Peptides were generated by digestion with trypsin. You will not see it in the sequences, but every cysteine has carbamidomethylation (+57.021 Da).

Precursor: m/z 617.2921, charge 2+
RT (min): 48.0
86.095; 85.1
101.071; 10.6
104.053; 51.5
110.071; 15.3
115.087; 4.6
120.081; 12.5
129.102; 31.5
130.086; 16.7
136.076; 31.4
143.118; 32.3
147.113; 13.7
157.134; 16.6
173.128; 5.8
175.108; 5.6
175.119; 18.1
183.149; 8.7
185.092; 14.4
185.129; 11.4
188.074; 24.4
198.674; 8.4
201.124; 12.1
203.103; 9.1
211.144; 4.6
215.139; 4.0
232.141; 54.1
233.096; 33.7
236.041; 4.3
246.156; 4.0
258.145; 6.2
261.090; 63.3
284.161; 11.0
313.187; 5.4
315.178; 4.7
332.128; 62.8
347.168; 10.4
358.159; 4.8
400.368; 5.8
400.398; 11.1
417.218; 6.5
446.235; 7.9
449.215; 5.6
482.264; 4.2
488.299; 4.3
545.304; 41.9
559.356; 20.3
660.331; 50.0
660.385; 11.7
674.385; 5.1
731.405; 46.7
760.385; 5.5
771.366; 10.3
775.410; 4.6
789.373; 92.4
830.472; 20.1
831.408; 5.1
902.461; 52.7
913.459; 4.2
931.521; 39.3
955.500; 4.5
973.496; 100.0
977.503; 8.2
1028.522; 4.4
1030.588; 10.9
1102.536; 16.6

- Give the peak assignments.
  175.119 = y1+ +R; 232.141 = y2+ +G; 347.168 = y3+ +D; 446.235 = y4+ +V; 545.304 = y5+ +V; 660.331 = y6+ +D; 789.373 = y7+ +E; 902.461 = y8+ +I; 973.496 = y9+ +A; 1102.536 = y10+ +E; 261.090 = b2+ +ME; 332.128 = b3+ +A; 771.366 = y7-H2O+; 233.096 = a2+; 157.134 = internal AI-CO; 185.129 = internal AI; 358.159 = internal IED; 86.095 = L/I immonium; 104.053 = M immonium

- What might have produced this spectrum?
  * MEAIEDVVDGR, very strong

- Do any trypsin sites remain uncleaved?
  The peptide contains none.

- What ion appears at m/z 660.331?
  mz=660.331; ion=y6+; description=the last 6 residues (DVVDGR), charge 1+

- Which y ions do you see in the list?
  y1, y2, y3, y4, y5, y6, y7, y8, y9 and y10.